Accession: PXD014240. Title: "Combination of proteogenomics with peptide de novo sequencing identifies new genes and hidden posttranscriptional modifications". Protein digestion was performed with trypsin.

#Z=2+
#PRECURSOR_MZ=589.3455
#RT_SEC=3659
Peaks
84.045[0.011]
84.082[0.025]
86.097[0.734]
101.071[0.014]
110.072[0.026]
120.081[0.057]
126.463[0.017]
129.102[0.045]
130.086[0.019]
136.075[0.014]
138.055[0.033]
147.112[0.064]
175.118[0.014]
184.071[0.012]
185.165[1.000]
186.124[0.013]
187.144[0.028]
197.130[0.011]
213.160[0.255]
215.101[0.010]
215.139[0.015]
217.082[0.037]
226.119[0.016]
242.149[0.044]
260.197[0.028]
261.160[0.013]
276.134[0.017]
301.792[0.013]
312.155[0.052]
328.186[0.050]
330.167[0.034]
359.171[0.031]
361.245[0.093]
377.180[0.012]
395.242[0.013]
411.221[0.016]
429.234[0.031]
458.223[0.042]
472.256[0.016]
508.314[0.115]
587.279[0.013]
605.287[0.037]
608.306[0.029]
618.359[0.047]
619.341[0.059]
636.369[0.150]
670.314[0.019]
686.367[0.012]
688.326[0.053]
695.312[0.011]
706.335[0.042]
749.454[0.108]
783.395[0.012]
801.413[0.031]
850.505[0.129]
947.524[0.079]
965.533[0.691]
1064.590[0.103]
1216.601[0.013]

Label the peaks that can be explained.
147.112 = y1 | 260.197 = y2 | 361.245 = y3 | 508.314 = y4 | 636.369 = y5 | 749.454 = y6 | 850.505 = y7 | 965.533 = y8 | 1064.590 = y9 | 213.160 = b2 | 328.186 = b3 | 429.234 = b4 | 129.102 = y1-H2O | 130.086 = y1-NH3 | 618.359 = y5-H2O | 619.341 = y5-NH3 | 947.524 = y8-H2O | 411.221 = b4-H2O | 185.165 = a2 | 187.144 = TI-CO internal | 197.130 = TI-H2O internal | 215.101 = VD internal | 215.139 = TI internal | 217.082 = DT internal | 242.149 = IQ internal | 276.134 = QF internal | 312.155 = DTI-H2O internal | 330.167 = DTI internal | 359.171 = QFT-H2O internal | 377.180 = QFT internal | 458.223 = DTIQ internal | 84.045 = Imm-Q-NH3 | 84.082 = Imm-K-NH3 | 86.097 = Imm-L/I | 101.071 = Imm-Q | 120.081 = Imm-F

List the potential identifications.
LVDTIQFTLK
ID confidence: 99%